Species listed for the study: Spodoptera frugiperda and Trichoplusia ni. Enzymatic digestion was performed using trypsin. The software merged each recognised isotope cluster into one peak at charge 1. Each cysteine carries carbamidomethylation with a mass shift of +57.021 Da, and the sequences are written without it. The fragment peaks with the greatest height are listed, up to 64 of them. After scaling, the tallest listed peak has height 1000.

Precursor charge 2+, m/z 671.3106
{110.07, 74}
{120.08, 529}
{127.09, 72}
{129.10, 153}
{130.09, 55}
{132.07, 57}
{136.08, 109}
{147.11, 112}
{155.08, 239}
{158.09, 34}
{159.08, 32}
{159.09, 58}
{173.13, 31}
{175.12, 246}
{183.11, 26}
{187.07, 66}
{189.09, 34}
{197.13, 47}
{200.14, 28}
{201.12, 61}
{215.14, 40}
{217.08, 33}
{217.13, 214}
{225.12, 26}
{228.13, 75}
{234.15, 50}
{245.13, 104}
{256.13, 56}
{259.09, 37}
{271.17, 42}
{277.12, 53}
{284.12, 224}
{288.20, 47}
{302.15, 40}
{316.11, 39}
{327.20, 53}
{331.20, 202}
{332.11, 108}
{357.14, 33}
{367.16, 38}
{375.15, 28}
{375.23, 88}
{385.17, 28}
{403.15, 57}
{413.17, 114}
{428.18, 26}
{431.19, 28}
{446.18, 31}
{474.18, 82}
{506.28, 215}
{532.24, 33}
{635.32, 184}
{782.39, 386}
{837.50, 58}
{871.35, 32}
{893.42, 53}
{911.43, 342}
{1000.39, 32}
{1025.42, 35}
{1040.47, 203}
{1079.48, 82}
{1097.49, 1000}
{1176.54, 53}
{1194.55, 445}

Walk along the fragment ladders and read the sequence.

With m/z 671.3106 and charge 2+, the precursor has a neutral mass of 1340.607 Da.

Start at 19.018 (water plus a proton) and follow the y series from the C-terminus:
y1 175.12: +156.10 = R
y2 288.20: +113.08 = L/I
y3 375.23: +87.03 = S
y4 506.28: +131.05 = M
y5 635.32: +129.04 = E
y6 782.39: +147.07 = F
y7 911.43: +129.04 = E
y8 1040.47: +129.04 = E
y9 1097.49: +57.02 = G
y10 1194.55: +97.06 = P
Subtracting the last y ion from MH+: 147.06 = F

The b-ion series, read from the N-terminus, with a start of 1.007 (one proton):
b2 245.13: +244.12 = maybe F + P, or L/I + M; order not shown
b3 302.15: +57.02 = G
b4 431.19: +129.04 = E

Calculated mass 1340.607 Da; matched peptide FPGEEFEMSLR. The mass differences alone cannot distinguish L from I.

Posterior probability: 0.99
Identified fragments: 120.08: immonium F, 127.09: internal PG-28, 155.08: internal PG, 158.09: y1-17, 159.08: internal GE-28, 173.13: internal SL-28, 175.12: y1, 183.11: internal SL-18, 187.07: internal GE, 201.12: internal SL, 217.13: a2, 245.13: b2, 271.17: y2-17, 277.12: internal EF, 284.12: internal PGE, 288.20: y2, 302.15: b3, 316.11: internal GEE, 375.23: y3, 413.17: internal PGEE, 431.19: b4, 506.28: y4, 635.32: y5, 782.39: y6, 893.42: y7-18, 911.43: y7, 1040.47: y8, 1079.48: y9-18, 1097.49: y9, 1176.54: y10-18, 1194.55: y10